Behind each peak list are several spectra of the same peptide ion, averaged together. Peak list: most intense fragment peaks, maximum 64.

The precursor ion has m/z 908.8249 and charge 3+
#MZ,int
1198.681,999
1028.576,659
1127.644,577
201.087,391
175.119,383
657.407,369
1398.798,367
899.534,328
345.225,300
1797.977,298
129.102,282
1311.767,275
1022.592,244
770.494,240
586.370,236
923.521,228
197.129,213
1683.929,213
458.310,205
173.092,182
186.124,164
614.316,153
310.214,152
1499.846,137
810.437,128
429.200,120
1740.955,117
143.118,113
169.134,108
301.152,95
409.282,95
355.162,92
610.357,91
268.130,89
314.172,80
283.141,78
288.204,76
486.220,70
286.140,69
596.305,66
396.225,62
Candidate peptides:
1. PVIVC(cam)STGIGGPSTSIAVEELAQLGIR (prob. 98%)
Modified residues: carbamidomethylation on C5 | Theoretical neutral mass: 2723.4528 Da | Matched intensity: 73% | Residues whose order the peaks leave open: P1-V2, C5-I9, P12-S13
Assignments: y11+ at 1198.681 | y9+ at 1028.576 | y10+ at 1127.644 | y1+ at 175.119 | y6+ at 657.407 | y13+ at 1398.798 | y8+ at 899.534 | y3+ at 345.225 | y18+ at 1797.977 | y12+ at 1311.767 | y7+ at 770.494 | y5+ at 586.370 | b2+ at 197.129 | y16+ at 1683.929 | y4+ at 458.310 | b3+ at 310.214 | y14+ at 1499.846 | int. AVEE at 429.200 | y17+ at 1740.955 | a2+ at 169.134 | b4+ at 409.282 | int. PST-H2O at 268.130 | int. ELA at 314.172 | y2+ at 288.204 | int. PST at 286.140

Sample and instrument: The sample was taken from Escherichia coli. Note that fragmentation was by HCD.